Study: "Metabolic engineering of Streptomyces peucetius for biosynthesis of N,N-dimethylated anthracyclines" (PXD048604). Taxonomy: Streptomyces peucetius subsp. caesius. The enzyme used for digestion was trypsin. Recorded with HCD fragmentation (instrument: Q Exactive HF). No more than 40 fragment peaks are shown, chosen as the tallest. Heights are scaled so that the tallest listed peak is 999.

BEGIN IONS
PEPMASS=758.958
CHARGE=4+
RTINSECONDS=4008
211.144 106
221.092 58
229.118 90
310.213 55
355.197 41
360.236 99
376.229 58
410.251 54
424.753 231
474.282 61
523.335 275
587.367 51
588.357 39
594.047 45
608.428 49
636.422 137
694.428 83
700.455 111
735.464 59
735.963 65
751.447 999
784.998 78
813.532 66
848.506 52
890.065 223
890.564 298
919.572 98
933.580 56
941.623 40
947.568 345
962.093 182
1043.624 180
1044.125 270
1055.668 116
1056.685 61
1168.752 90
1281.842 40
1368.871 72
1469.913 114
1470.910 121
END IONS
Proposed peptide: (+57.02)-RPVIIDPVYGSPLVTSLINKILLNGKR
P(correct): 70%
Other candidates: n/a
Annotation:
mz,ion
751.447,b6
947.568,b8
890.564,y16++ iso1
523.335,b4
1044.125,y19++ iso1
424.753,b7++
890.065,y16++
962.093,y18++
1043.624,y19++
636.422,b5
1470.910,y13 iso1
1055.668,y9
1469.913,y13
700.455,y6
211.144,PL internal
360.236,y3
919.572,a8
229.118,ID internal
1168.752,y10
784.998,y14++
1368.871,y12
813.532,y7
735.963,y13++ iso1
474.282,y4
735.464,y13++
221.092,YG internal
376.229,b6++
933.580,y17++
310.213,PVI internal
410.251,b3
848.506,b7
587.367,y5
608.428,a5
355.197,GSPL internal
941.623,y8
1281.842,y11